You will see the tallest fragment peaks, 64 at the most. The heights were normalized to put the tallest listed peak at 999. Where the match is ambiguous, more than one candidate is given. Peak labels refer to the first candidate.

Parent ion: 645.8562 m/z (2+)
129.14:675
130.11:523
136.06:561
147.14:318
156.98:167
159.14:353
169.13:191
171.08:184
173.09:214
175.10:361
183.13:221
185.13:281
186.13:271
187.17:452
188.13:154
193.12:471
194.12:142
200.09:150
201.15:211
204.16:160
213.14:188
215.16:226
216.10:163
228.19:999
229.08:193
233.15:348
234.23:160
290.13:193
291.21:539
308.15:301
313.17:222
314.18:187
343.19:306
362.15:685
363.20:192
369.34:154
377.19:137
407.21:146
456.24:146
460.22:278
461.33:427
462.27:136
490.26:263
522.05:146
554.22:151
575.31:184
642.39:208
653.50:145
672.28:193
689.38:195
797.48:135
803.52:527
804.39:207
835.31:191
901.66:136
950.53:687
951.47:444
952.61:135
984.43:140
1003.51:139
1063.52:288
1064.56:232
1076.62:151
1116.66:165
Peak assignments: 147.14 = y1, 204.16 = y2, 291.21 = y3, 362.15 = y4, 461.33 = y5, 689.38 = y7, 803.52 = y8, 950.53 = y9, 1063.52 = y10, 129.14 = b2, 228.19 = b3, 187.17 = y2-17, 200.09 = a3, 313.17 = a4, 1116.66 = a12, 363.20 = y4+i, 462.27 = y5+i, 804.39 = y8+i, 951.47 = y9+i, 1064.56 = y10+i
Suggested sequence: AGVLFNDLVASGK
Reliability: 99%
PTMs: none
Chemical formula: C58H95N15O18
Explained intensity: 44%
Protein's organism: Mycolicibacterium smegmatis
Residues the ladder does not order: A1-G2, D7-L8

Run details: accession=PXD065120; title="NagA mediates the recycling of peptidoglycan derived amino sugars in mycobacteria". Derived from Mycolicibacterium smegmatis. The proteins underwent trypsin digestion. The measurements were made on Orbitrap Fusion. The fragment scans are low resolution (about ±0.5 m/z).